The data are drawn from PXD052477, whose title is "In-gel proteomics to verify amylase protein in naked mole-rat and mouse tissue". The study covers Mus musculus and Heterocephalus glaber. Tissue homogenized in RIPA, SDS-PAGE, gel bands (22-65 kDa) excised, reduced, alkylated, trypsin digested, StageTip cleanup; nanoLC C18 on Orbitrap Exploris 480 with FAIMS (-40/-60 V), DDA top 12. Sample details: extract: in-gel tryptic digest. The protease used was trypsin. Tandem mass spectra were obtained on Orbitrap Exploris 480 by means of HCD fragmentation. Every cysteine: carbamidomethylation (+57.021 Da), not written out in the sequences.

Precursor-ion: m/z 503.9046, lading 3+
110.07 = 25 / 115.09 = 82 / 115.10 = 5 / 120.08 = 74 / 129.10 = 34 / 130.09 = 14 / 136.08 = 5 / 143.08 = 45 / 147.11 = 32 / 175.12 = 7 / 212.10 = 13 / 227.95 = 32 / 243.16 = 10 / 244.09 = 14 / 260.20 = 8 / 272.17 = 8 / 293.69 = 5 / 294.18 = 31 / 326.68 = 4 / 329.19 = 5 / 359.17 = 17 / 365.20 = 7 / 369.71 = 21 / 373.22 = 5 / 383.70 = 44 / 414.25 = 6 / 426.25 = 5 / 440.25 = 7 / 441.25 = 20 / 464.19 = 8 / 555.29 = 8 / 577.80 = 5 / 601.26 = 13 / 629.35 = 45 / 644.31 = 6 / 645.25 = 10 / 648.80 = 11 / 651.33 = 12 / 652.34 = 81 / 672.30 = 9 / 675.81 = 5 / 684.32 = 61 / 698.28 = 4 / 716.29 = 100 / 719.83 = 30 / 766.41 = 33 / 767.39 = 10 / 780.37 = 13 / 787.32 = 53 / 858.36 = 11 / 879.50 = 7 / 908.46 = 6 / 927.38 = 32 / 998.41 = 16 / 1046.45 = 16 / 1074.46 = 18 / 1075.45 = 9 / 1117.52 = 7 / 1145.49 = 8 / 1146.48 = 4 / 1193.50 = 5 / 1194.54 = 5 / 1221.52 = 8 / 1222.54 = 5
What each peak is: 147.11 (y1) | 294.18 (y2) | 441.25 (y3) | 555.29 (y4) | 652.34 (y5) | 326.68 (y5(2+)) | 767.39 (y6) | 648.80 (y10(2+)) | 684.32 (y11(2+)) | 719.83 (y12(2+)) | 143.08 (b2) | 858.36 (b8) | 129.10 (y1-18) | 130.09 (y1-17) | 675.81 (y11-17(2+)) | 115.09 (a2) | 212.10 (internal-PN) | 359.17 (internal-PNF) | 120.08 (immonium F)
Suggested sequence: AAAEREDDPNFFK (firm, 99%)
Modifications: none | Elemental formula: C66H96N18O23 | Precursor mass error: +1.6 ppm | Intensity explained: 46% | Bond coverage: 9 of 12 | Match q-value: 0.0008 | Peptide ends: one end was not made by the enzyme